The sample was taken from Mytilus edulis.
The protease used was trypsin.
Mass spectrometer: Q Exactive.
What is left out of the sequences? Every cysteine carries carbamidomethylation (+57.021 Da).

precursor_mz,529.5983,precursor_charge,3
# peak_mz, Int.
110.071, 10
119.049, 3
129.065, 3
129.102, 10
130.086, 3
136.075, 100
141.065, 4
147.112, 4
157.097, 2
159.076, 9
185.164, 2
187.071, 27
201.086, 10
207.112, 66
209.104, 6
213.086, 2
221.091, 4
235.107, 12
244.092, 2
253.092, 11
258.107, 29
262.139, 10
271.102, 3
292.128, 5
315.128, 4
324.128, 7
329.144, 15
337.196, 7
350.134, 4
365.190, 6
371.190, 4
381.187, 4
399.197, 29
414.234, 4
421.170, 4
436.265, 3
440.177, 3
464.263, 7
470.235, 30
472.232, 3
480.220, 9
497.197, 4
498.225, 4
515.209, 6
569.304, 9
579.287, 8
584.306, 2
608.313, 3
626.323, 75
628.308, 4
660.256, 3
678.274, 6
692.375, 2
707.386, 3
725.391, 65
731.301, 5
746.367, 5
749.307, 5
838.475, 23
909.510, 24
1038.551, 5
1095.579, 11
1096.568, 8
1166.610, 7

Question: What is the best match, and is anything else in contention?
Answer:
1. AYGEAGEAIVGVAHDK - 99%

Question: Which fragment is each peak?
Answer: imm. H at 110.071 | int(AG) at 129.065 | y1-H2O at 129.102 | y1-NH3 at 130.086 | imm. Y at 136.075 | y1 at 147.112 | int(VG) at 157.097 | int(GE-CO) at 159.076 | int(GE) at 187.071 | int(EA) at 201.086 | a2 at 207.112 | int(AH) at 209.104 | int(YG) at 221.091 | b2 at 235.107 | int(HD) at 253.092 | int(GEA) at 258.107 | y2 at 262.139 | b3 at 292.128 | int(GEAG) at 315.128 | int(AHD) at 324.128 | int(AGEA) at 329.144 | int(YGE) at 350.134 | int(GVAH) at 365.190 | int(GEAI) at 371.190 | y3-H2O at 381.187 | y3 at 399.197 | b4 at 421.170 | y4 at 470.235 | y5 at 569.304 | y6-H2O at 608.313 | y6 at 626.323 | b7-H2O at 660.256 | b7 at 678.274 | y7-H2O at 707.386 | y7 at 725.391 | b8-H2O at 731.301 | b8 at 749.307 | y8 at 838.475 | y9 at 909.510 | y10 at 1038.551 | y11 at 1095.579 | y12 at 1166.610

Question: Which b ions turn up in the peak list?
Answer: b2, b3, b4, b7 and b8.

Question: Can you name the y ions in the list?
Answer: y1, y2, y3, y4, y5, y6, y7, y8, y9, y10, y11 and y12.